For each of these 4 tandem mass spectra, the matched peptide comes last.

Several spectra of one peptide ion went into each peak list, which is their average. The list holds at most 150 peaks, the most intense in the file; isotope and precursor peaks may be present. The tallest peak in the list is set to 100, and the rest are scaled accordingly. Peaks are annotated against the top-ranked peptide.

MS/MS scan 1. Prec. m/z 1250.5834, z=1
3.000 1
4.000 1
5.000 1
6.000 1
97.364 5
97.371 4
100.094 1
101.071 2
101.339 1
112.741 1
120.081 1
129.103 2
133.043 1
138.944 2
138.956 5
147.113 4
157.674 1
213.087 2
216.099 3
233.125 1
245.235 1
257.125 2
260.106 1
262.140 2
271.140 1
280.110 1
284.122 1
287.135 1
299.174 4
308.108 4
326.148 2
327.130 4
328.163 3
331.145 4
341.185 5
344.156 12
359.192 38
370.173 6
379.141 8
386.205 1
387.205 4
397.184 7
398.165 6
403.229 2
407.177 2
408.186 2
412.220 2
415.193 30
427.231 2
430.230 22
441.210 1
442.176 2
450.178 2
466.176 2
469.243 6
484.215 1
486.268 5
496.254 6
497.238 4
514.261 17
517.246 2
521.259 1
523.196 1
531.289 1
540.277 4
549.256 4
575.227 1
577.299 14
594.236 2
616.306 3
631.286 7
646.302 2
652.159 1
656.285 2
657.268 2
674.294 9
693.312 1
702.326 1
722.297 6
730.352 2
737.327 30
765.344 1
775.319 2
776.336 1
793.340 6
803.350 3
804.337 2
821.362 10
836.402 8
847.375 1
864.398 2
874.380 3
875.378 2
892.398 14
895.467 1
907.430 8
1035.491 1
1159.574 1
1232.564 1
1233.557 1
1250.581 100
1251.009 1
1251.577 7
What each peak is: prec = 1250.581 | y3 = 359.192 | b5 = 415.193 | y6 = 737.327 | y4 = 430.230 | b6 = 514.261 | b9 = 892.398 | y5 = 577.299 | b4 = 344.156 | b8 = 821.362 | b7 = 674.294 | y7 = 836.402 | C(cam)FA internal = 379.141 | y8 = 907.430 | prec iso1 = 1251.577 | b6-H2O = 496.254 | y3-H2O = 341.185 | a6 = 486.268 | C(cam)F internal = 308.108 | QAV internal = 299.174 | y1 = 147.113 | b6-NH3 = 497.238 | a5 = 387.205 | AVC(cam) internal = 331.145 | b3 = 216.099 | GAQA internal = 328.163 | b8-H2O = 803.350 | b9-H2O = 874.380 | Imm-Q = 101.071 | y4-H2O = 412.220 | PD internal = 213.087 | VC(cam)F internal = 407.177 | a9 = 864.398 | b7-NH3 = 657.268 | b7-H2O = 656.285 | y1-H2O = 129.103 | b9-H2O iso1 = 875.378 | y2 = 262.140 | a7 = 646.302 | GAQ internal = 257.125 | b8-NH3 = 804.337 | prec-NH3 = 1233.557 | prec-H2O = 1232.564 | Imm-C(cam) = 133.043 | y9 = 1035.491 | C(cam)F-CO internal = 280.110 | AQA internal = 271.140 | VC(cam) internal = 260.106 | APD internal = 284.122 | Imm-F = 120.081
Interpretation: SGAQAVC(cam)FAPDK - 99%
PTMs: carbamidomethylation on C7
Matched intensity: 77%
Cleavages seen: 9 of 11
Protein: Glyoxalase ElbB (elbB, P0ABU5)

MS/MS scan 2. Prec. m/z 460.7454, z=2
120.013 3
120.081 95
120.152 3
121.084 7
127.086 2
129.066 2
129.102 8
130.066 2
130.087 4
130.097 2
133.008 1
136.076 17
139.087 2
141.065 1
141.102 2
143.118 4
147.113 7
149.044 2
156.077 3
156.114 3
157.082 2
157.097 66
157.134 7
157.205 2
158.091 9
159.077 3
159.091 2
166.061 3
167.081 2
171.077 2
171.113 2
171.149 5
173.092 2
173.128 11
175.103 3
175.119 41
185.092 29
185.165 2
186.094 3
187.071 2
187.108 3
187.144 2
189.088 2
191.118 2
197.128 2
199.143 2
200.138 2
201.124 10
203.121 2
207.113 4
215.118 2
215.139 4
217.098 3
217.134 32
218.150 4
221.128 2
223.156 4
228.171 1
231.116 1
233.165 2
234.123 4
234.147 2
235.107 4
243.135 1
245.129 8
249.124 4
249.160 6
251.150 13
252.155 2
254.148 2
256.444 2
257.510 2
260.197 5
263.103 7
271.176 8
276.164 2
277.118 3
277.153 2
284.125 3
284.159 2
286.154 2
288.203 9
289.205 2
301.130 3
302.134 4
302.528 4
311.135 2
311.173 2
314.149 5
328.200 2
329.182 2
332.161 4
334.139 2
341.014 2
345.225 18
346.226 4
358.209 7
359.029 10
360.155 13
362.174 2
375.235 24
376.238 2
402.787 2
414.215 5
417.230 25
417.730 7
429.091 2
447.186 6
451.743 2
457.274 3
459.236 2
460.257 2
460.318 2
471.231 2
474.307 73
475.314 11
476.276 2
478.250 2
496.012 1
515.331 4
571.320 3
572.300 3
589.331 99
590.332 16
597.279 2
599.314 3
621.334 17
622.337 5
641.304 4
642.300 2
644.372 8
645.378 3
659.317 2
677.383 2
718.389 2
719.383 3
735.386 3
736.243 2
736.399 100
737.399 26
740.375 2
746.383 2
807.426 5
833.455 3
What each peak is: y6 = 736.399 | y5 = 589.331 | Imm-F = 120.081 | y4 = 474.307 | a2 = 157.097 | y1 = 175.119 | PF-CO internal = 217.134 | b2 = 185.092 | y6 iso1 = 737.399 | y7²⁺ = 417.230 | y3 = 375.235 | y5 iso1 = 590.332 | PFD internal = 360.155 | y4 iso1 = 475.314 | SI-CO internal = 173.128 | SI internal = 201.124 | y2 = 288.203 | y1-NH3 = 158.091 | PF internal = 245.129 | y2-NH3 = 271.176 | y3-NH3 = 358.209 | Imm-F iso1 = 121.084 | FD internal = 263.103 | y7²⁺ iso1 = 417.730 | b4 = 447.186 | b3-H2O = 314.149 | b3 = 332.161 | DVS internal = 302.134 | FD-CO internal = 235.107 | DVS-H2O internal = 284.125 | y5-H2O = 571.320 | y7 = 833.455 | VS internal = 187.108 | y4-NH3 = 457.274 | b2 iso1 = 186.094 | y5-NH3 = 572.300 | prec-H2O²⁺ = 451.743 | y6-H2O = 718.389 | y3 iso1 = 376.238 | y1-NH3 iso1 = 159.091 | b2-H2O = 167.081 | FDV internal = 362.174 | y2 iso1 = 289.205
Interpretation: SPFDVSIR - 99%
PTMs: none
Matched intensity: 70%
Cleavages seen: 7 of 7
Protein: Pseudouridine-5'-phosphate glycosidase (psuG, P33025)

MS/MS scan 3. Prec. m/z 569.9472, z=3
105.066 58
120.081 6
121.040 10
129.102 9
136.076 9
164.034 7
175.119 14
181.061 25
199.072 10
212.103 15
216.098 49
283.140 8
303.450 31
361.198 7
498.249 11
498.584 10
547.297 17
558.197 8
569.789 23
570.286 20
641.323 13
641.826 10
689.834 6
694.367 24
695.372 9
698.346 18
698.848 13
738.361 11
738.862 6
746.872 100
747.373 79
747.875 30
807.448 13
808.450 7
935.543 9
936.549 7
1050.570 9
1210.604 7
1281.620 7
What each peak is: y12²⁺ = 746.872 | y12²⁺ iso1 = 747.373 | b2 = 216.098 | y12²⁺ iso2 = 747.875 | y5 = 694.367 | y11²⁺ = 698.346 | y4 = 547.297 | PN internal = 212.103 | y1 = 175.119 | y11²⁺ iso1 = 698.848 | y10²⁺ = 641.323 | y6 = 807.448 | y12³⁺ = 498.249 | y12-NH3²⁺ = 738.361 | y10²⁺ iso1 = 641.826 | b2-NH3 = 199.072 | y12³⁺ iso1 = 498.584 | y8 = 1050.570 | y7 = 935.543 | y5 iso1 = 695.372 | PNA internal = 283.140 | PNAC(cam)D internal = 558.197 | y9 = 1210.604 | y7 iso1 = 936.549 | y2 = 361.198 | y6 iso1 = 808.450 | Imm-F = 120.081 | y11-NH3²⁺ = 689.834 | y12-NH3²⁺ iso1 = 738.862
Interpretation: SQPNAC(cam)DKLFSVWR - 99%
PTMs: carbamidomethylation on C6
Matched intensity: 73%
Cleavages seen: 11 of 13
Protein: Soluble lytic murein transglycosylase (slt, P0AGC3)

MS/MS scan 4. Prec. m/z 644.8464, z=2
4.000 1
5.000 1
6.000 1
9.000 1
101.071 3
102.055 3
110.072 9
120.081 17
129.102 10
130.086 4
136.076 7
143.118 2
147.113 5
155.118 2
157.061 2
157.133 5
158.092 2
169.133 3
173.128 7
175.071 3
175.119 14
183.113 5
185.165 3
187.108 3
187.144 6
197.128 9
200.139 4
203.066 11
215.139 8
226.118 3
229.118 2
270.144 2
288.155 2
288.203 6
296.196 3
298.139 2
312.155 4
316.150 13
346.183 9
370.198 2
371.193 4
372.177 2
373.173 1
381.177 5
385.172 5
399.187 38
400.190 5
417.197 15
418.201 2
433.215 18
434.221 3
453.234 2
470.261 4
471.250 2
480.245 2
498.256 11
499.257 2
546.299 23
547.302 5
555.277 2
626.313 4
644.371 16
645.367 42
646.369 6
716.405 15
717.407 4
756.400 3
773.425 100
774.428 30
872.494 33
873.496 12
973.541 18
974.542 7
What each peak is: y8 = 773.425 | b4-H2O = 399.187 | y9 = 872.494 | y8 iso1 = 774.428 | y5 = 546.299 | y4 = 433.215 | y10 = 973.541 | b4 = 417.197 | y7 = 716.405 | y1 = 175.119 | b3 = 316.150 | y9 iso1 = 873.496 | b2 = 203.066 | b5-H2O = 498.256 | LT-H2O internal = 197.128 | y3 = 346.183 | LT internal = 215.139 | y10 iso1 = 974.542 | LT-CO internal = 187.144 | b4-H2O iso1 = 400.190 | y5 iso1 = 547.302 | y7 iso1 = 717.407 | b7-H2O = 626.313 | y4 iso1 = 434.221 | y8-NH3 = 756.400 | a2 = 175.071 | DL internal = 229.118 | b5-H2O iso1 = 499.257 | a3 = 288.155 | b4 iso1 = 418.201 | b6-H2O = 555.277 | y1-NH3 = 158.092 | b3-H2O = 298.139
Interpretation: SDLTVGAVLSGNR - 99%
PTMs: none
Matched intensity: 68%
Cleavages seen: 9 of 12
Protein: Aconitate hydratase A (acnA, P25516)

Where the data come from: Taxonomy: Escherichia coli. Fragmentation by HCD.